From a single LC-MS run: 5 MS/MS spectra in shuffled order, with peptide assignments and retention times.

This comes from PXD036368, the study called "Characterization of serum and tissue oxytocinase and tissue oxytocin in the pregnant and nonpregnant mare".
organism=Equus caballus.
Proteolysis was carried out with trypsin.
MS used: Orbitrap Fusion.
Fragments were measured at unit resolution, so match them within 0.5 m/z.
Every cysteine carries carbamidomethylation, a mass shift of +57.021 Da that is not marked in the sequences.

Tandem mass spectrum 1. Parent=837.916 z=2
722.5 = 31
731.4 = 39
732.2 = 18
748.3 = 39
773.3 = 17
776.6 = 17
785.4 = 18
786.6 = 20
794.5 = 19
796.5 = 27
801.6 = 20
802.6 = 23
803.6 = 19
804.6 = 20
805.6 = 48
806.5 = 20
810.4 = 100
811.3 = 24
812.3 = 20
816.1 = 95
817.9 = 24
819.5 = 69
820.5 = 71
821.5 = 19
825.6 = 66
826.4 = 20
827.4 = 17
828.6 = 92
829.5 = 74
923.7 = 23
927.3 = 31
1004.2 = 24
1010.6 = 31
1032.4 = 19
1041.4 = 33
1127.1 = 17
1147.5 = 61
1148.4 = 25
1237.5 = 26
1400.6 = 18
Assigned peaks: 748.3 y6, 1010.6 y8 +FD, 1147.5 y9 +H, 731.4 y12²⁺ +NSI, 927.3 b8, 1041.4 b9 +N, 1237.5 b11 +PV, 1400.6 b12 +Y, 828.6 prec-H2O²⁺, 1148.4 y9 iso1
Best match: NVNSIHFDNPVYQK
Estimated confidence: 99%
Alternatives: none in contention
Recorded at 23.1 min

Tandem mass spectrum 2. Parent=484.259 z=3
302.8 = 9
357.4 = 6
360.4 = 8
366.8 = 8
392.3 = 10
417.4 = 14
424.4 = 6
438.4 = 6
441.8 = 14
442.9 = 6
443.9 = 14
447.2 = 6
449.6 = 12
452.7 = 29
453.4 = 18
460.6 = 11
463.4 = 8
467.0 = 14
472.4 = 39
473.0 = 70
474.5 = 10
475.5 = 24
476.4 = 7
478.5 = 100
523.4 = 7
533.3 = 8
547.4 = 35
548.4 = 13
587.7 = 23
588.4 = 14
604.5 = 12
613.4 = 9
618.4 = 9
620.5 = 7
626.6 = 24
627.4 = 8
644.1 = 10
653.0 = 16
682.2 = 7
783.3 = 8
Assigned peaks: 547.4 y5, 618.4 y6 +A, 366.8 y7²⁺ +N, 424.4 y8²⁺ +D, 604.5 b5, 302.8 b5²⁺, 360.4 b6²⁺ +D, 417.4 b7²⁺ +N, 452.7 b8²⁺ +A, 653.0 b12²⁺, 443.9 b8-H2O²⁺, 644.1 b12-H2O²⁺, 478.5 prec-H2O³⁺, 548.4 y5 iso1
Best match: RQTFADNATSIVK
Estimated confidence: 99%
Alternatives: none in contention
Recorded at 17.2 min

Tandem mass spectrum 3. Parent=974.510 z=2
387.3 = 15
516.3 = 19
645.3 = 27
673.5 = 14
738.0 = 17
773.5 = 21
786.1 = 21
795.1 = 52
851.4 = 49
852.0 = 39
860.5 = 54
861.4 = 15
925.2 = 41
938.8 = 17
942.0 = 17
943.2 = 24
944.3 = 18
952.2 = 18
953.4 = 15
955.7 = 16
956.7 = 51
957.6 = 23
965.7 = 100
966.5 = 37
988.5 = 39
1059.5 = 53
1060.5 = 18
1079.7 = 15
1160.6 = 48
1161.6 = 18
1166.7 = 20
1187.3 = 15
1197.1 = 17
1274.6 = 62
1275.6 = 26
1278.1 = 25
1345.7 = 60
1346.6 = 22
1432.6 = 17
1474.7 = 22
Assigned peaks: 387.3 y3 +LVR, 516.3 y4 +E, 645.3 y5 +E, 773.5 y6 +K, 860.5 y7 +S, 988.5 y8 +Q, 1059.5 y9 +A, 1160.6 y10 +T, 1274.6 y11 +N, 1345.7 y12 +A, 673.5 y12²⁺, 1474.7 y13 +E, 738.0 y13²⁺, 795.1 y14²⁺ +N, 851.4 y15²⁺ +L, 925.2 y16²⁺ +F, 1432.6 b13, 965.7 prec-H2O²⁺, 861.4 y7 iso1, 1060.5 y9 iso1, 1161.6 y10 iso1, 1275.6 y11 iso1, 1346.6 y12 iso1
Best match: VFLNEANTAQSKEELVR
Estimated confidence: 99%
Alternatives: none in contention
Recorded at 22.1 min

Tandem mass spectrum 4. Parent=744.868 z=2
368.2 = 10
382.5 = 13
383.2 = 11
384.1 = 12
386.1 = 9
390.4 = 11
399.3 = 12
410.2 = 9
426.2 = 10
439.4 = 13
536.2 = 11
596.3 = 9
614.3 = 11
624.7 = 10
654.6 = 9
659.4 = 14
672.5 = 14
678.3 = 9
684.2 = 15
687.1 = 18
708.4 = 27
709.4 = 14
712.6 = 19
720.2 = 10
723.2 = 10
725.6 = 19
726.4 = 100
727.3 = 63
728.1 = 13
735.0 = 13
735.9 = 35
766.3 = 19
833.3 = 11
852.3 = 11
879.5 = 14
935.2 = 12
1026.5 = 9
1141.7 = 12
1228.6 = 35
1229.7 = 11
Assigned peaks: 536.2 y4, 766.3 y6 +TE, 879.5 y7 +L, 1026.5 y8 +F, 1141.7 y9 +D, 1228.6 y10 +S, 723.2 b6, 735.9 prec-H2O²⁺, 1229.7 y10 iso1
Best match: M[Oxidation]LSDFLTEELFK
Estimated confidence: 99%
Alternatives: none in contention
Recorded at 50.1 min

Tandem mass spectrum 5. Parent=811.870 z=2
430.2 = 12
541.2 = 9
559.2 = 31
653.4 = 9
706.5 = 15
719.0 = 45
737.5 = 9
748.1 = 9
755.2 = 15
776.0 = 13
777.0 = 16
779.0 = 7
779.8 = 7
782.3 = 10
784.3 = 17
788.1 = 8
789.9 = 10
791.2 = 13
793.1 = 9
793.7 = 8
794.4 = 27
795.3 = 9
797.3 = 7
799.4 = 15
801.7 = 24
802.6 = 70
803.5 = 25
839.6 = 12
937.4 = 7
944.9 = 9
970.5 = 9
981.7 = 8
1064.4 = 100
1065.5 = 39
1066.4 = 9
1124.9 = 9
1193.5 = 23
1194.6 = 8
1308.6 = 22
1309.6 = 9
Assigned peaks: 653.4 y5, 839.6 y6 +W, 1064.4 y9 +PGA, 1193.5 y10 +E, 1308.6 y11 +D, 719.0 y12²⁺ +K, 430.2 b4, 559.2 b5 +E, 784.3 b8 +PGA, 970.5 b9 +W, 541.2 b5-H2O, 802.6 prec-H2O²⁺, 1065.5 y9 iso1, 1194.6 y10 iso1, 1309.6 y11 iso1
Best match: ADKDEPGAWEETFK
Estimated confidence: 99%
Alternatives: none in contention
Recorded at 23.5 min